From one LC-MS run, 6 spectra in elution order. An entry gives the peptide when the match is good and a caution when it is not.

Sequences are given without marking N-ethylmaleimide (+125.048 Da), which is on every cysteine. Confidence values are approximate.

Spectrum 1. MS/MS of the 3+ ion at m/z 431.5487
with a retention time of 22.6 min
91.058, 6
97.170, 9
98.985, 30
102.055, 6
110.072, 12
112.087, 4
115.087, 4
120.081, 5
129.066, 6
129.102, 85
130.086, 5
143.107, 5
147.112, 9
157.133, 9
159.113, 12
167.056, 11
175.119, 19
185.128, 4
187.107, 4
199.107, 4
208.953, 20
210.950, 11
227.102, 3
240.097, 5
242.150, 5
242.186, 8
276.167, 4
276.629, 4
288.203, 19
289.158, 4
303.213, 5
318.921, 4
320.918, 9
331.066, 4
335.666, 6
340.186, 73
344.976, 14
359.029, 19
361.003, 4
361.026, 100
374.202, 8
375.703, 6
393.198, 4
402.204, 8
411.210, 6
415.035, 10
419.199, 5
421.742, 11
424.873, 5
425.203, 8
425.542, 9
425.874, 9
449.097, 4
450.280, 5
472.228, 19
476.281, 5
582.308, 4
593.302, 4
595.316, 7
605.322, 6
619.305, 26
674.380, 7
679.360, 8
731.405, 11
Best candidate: SNRNP(ox)EEFKR
Probability correct: 30%
Fragment annotation: y1 at 175.119 | b4 at 472.228 | parent-NH3+++ at 425.874 | parent-H2O+++ at 425.542 | y6-H2O++ at 402.204 | imm(E) at 102.055 | y6++ at 411.210 | y2 at 303.213 | y3 at 450.280 | imm(F) at 120.081 | imm(R-NH3) at 112.087

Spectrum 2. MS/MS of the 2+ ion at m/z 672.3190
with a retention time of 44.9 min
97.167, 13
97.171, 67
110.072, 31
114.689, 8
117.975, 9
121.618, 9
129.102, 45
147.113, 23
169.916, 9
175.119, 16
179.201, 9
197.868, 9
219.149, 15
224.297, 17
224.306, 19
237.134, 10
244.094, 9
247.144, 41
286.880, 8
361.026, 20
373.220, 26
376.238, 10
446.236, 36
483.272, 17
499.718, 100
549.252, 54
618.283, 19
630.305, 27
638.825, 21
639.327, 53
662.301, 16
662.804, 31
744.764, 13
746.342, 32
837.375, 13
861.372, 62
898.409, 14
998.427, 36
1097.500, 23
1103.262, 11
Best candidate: FVVHDQGN(deam)SSPR
Probability correct: 99%
Bond coverage: 7 of 11
From protein: Secretory 24CD, isoform C (Sec24CD, M9PC99)
Species: Drosophila melanogaster
Fragment annotation: y9++ at 499.718 | y8 at 861.372 | y10++ at 549.252 | b2 at 247.144 | y4 at 446.236 | y9 at 998.427 | y7 at 746.342 | imm(H) at 110.072 | y10 at 1097.500 | y6 at 618.283 | b4 at 483.272 | y1 at 175.119 | a2 at 219.149 | b8 at 898.409 | internal VH at 237.134 | internal DQ at 244.094

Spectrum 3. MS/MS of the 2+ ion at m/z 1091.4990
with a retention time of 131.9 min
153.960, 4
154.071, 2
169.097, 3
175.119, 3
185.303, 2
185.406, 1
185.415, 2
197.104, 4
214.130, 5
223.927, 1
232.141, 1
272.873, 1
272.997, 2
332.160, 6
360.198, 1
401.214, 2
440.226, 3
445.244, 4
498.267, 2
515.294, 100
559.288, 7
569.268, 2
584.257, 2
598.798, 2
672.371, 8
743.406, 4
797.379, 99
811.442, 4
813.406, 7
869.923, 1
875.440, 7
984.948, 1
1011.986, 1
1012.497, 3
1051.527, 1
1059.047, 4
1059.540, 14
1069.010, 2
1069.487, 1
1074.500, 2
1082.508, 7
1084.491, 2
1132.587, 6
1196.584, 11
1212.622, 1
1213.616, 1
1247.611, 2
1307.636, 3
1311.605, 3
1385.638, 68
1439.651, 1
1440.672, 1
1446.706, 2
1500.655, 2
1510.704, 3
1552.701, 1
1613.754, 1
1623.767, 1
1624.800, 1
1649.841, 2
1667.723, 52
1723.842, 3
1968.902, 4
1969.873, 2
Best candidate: GRPEEIDPSTCEIDPVSGR
Probability correct: 90%
Bond coverage: 11 of 18
From protein: Protein 4.1 homolog (cora, Q9V8R9)
Species: Drosophila melanogaster
Fragment annotation: y5 at 515.294 | b7 at 797.379 | y12 at 1385.638 | b14 at 1667.723 | b10 at 1082.508 | b2 at 214.130 | b2-NH3 at 197.104 | y7 at 743.406 | y17 at 1968.902 | y1 at 175.119 | b4 at 440.226 | b5 at 569.268 | y5-NH3 at 498.267 | y4-NH3 at 401.214 | y13 at 1500.655 | internal PEEID at 584.257 | y14 at 1613.754 | b13 at 1552.701 | y2 at 232.141 | y17++ at 984.948

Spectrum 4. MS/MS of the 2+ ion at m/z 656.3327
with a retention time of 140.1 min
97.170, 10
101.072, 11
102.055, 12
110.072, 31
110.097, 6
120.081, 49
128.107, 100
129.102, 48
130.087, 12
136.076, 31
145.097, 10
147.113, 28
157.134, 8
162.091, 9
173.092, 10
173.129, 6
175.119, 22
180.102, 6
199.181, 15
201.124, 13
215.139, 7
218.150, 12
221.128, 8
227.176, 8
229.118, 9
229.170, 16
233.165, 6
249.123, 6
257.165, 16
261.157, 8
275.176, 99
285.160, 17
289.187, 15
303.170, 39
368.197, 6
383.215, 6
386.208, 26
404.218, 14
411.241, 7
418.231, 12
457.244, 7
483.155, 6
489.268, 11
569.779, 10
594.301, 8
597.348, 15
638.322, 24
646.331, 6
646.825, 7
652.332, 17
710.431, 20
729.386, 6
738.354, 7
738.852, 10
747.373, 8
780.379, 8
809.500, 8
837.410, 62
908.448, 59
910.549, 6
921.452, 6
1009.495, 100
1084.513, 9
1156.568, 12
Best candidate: (ac)-LFTAGQYAEAAK
Probability correct: 85%
Bond coverage: 10 of 11
From protein: Clathrin heavy chain (Chc, P29742)
Species: Drosophila melanogaster
Fragment annotation: y10 at 1009.495 | a1 at 128.107 | a2 at 275.176 | y8 at 837.410 | y9 at 908.448 | imm(F) at 120.081 | y1-H2O at 129.102 | b2 at 303.170 | imm(Y) at 136.076 | y1 at 147.113 | b3-H2O at 386.208 | y6 at 652.332 | b2-H2O at 285.160 | y3 at 289.187 | b3 at 404.218 | y2-NH3 at 201.124 | imm(E) at 102.055 | y2 at 218.150 | y1-NH3 at 130.087 | y11 at 1156.568 | y4 at 418.231 | y5 at 489.268 | imm(Q) at 101.072 | internal TA-CO at 145.097 | y11-H2O++ at 569.779 | internal TA at 173.092 | internal FT-CO at 221.128 | b4-H2O at 457.244 | internal FT at 249.123

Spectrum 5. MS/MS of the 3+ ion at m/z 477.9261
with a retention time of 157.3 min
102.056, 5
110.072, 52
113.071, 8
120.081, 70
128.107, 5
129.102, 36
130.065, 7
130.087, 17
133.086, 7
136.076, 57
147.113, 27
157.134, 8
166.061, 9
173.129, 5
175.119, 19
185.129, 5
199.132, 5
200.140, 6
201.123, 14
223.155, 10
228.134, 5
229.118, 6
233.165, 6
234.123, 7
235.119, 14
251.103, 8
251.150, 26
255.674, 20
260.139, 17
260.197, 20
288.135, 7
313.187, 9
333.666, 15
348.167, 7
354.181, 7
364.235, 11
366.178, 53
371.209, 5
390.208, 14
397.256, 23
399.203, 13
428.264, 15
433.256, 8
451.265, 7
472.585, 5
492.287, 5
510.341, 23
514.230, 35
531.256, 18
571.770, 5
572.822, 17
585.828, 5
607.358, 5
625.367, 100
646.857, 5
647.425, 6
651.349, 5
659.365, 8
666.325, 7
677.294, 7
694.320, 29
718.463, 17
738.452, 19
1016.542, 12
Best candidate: (+26)-NFKDYIDLHIK
Probability correct: 75%
Fragment annotation: y5 at 625.367 | imm(F) at 120.081 | imm(Y) at 136.076 | internal DLH at 366.178 | imm(H) at 110.072 | y1-H2O at 129.102 | b4-NH3 at 514.230 | b5 at 694.320 | y1 at 147.113 | internal LH at 251.150 | y4 at 510.341 | y3 at 397.256 | y2 at 260.197 | y4++ at 255.674 | y6 at 738.452 | b4 at 531.256 | y9++ at 572.822 | y1-NH3 at 130.087 | a2 at 260.139 | internal ID-CO at 201.123 | b3-NH3 at 399.203 | y8 at 1016.542 | internal LHI at 364.235 | internal LH-CO at 223.155 | y5++ at 313.187 | a1 at 113.071 | b5-NH3 at 677.294 | y7++ at 451.265 | b2 at 288.135 | a5 at 666.325 | internal ID at 229.118 | y5-H2O at 607.358 | y3++ at 199.132

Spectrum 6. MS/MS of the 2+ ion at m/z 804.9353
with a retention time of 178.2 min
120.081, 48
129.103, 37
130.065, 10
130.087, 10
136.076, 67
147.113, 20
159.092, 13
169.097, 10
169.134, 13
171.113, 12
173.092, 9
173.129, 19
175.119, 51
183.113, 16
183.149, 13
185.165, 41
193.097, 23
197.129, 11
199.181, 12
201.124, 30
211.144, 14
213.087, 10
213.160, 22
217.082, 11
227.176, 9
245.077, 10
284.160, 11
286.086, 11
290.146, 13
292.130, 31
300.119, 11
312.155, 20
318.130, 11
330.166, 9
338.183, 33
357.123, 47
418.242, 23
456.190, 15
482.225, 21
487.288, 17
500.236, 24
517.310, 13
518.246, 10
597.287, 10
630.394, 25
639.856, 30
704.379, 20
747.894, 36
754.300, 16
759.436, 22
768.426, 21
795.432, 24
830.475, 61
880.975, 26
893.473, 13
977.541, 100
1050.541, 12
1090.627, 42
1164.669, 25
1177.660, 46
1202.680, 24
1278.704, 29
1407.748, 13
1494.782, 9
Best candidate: ISETSLFAELVKDR selected as M+1
Probability correct: 99%
Bond coverage: 13 of 13
From protein: Cyclin-dependent kinase 12 (Cdk12, Q9VP22)
Species: Drosophila melanogaster
Fragment annotation: y8 at 977.541 | y7 at 830.475 | y1 at 175.119 | imm(F) at 120.081 | y10 at 1177.660 | y9 at 1090.627 | internal LV-CO at 185.165 | y13++ at 747.894 | y11++ at 639.856 | b2 at 201.124 | y11 at 1278.704 | y5 at 630.394 | parent-H2O++ at 795.432 | b5-H2O at 500.236 | y3 at 418.242 | y6 at 759.436 | internal LV at 213.160 | b3-H2O at 312.155 | y12++ at 704.379 | a2 at 173.129 | b2-H2O at 183.113 | y4 at 517.310 | y2 at 290.146 | y12 at 1407.748 | internal SET-H2O at 300.119 | internal SE at 217.082 | internal SET at 318.130 | b5 at 518.246 | y13 at 1494.782 | b3 at 330.166

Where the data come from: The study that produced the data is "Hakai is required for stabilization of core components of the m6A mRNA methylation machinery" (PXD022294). The biological source of the sample is Drosophila melanogaster. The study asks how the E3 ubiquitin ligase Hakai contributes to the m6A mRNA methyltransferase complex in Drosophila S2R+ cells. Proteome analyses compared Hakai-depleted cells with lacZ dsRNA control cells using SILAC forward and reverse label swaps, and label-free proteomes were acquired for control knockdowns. Recorded for this sample: strain: S2R+; material: cells; genotype: control knockdown (lacZ dsRNA). Digestion protease: trypsin. The fragmentation method was HCD, and the measurements were made on Q Exactive Plus.